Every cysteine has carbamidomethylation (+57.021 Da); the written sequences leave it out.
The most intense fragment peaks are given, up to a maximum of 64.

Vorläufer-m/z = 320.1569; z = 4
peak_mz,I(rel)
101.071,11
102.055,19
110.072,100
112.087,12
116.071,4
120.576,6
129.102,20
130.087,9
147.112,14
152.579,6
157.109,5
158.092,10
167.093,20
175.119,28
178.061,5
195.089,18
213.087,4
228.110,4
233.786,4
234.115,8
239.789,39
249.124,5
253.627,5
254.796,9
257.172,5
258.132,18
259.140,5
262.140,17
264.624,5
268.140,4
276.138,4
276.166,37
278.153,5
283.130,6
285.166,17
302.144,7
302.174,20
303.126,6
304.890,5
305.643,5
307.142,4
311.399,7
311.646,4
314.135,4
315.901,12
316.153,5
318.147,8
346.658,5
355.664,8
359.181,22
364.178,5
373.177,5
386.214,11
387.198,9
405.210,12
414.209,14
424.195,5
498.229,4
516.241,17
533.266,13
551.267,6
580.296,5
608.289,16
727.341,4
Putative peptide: RQEHGHQETR - 99%
Chemical formula: C50H80N22O18
Mass error: -2.8 ppm
Protein: Pre-mRNA-splicing factor CWC22 homolog (CWC22, Q9HCG8)
Observed mass: 1276.598 Da
Assigned peaks:
101.071 immonium Q
102.055 immonium E
110.072 immonium H
112.087 immonium R-NH3
157.109 y1-H2O
158.092 y1-NH3
167.093 int. HG-CO
175.119 y1
195.089 int. HG
249.124 b6^3
257.172 a2
258.132 y4-H2O^2
259.140 y2-NH3
268.140 b2-NH3
276.138 b4^2
276.166 y2
285.166 b2
315.901 precursor-NH3^4
316.153 precursor-NH3^4 M+1
355.664 y6-NH3^2
364.178 y6^2
373.177 b6^2
386.214 a3
387.198 y3-H2O
405.210 y3
414.209 b3
424.195 y7-NH3^2
516.241 y4-NH3
533.266 y4
551.267 b4
580.296 a5
608.289 b5
727.341 y6

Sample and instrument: Sampled organism(s): Homo sapiens. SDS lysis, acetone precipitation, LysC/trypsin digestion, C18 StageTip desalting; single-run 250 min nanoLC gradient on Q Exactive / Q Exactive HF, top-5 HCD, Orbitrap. Recorded for this sample: material: cell line; strain: PEO4. enzyme=trypsin. Fragmentation used: HCD.